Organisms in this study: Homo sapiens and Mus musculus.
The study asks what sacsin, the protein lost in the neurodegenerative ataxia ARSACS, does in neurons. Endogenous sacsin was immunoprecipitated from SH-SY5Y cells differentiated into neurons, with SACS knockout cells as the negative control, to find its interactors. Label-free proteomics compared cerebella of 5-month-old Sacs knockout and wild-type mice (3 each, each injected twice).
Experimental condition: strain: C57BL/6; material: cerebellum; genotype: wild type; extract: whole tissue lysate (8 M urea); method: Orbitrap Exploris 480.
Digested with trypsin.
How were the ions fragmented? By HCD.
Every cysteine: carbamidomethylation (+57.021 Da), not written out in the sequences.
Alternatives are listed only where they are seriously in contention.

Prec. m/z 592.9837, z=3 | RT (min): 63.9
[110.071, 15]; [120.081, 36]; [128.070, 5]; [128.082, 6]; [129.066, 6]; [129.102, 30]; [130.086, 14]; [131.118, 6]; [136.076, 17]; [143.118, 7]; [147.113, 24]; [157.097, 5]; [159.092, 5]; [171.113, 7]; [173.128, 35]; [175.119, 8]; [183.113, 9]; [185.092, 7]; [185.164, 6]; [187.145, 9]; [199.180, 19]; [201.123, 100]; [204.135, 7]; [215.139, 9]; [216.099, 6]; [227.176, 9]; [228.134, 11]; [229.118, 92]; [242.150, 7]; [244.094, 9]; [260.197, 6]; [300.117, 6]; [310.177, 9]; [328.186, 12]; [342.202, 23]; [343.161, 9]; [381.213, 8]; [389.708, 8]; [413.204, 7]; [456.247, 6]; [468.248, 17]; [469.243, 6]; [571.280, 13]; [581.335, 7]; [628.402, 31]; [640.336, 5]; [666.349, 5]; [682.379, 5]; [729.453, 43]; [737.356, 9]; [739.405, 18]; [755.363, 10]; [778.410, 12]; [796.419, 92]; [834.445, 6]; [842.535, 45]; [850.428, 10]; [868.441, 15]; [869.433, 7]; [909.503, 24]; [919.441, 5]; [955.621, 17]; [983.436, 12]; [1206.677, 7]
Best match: DLVQDPSLLGGTISAYK
Estimated probability: 0.99
Other candidates: -
Elemental formula: C79H129N19O27
Theoretical neutral mass: 1775.9305 Da
Precursor mass error: -0.7 ppm
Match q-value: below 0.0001
Neutral mass: 1775.929 Da
Peak identities: 147.113 is y1, 310.177 is y2, 381.213 is y3, 468.248 is y4, 581.335 is y5, 682.379 is y6, 739.405 is y7, 796.419 is y8, 909.503 is y9, 1206.677 is y12, 229.118 is b2, 328.186 is b3, 456.247 is b4, 571.280 is b5, 755.363 is b7, 868.441 is b8, 129.102 is y1-H2O, 130.086 is y1-NH3, 778.410 is y8-H2O, 389.708 is y8-H2O 2+, 737.356 is b7-H2O, 850.428 is b8-H2O, 201.123 is a2, 143.118 is int(LG-CO), 157.097 is int(PS-CO), 171.113 is int(LG), 185.092 is int(PS), 187.145 is int(TI-CO), 199.180 is int(LL-CO), 215.139 is int(TI), 216.099 is int(GGT), 227.176 is int(LL), 228.134 is int(VQ), 244.094 is int(QD), 300.117 is int(DPS), 343.161 is int(VQD), 413.204 is int(DPSL), 136.076 is immonium Y
Probably mixed in: DLIITPATVLK (2+, m/z 592.37): 260.197 is y2, 342.202 is b3, 628.402 is y6, 729.453 is y7, 842.535 is y8, 955.621 is y9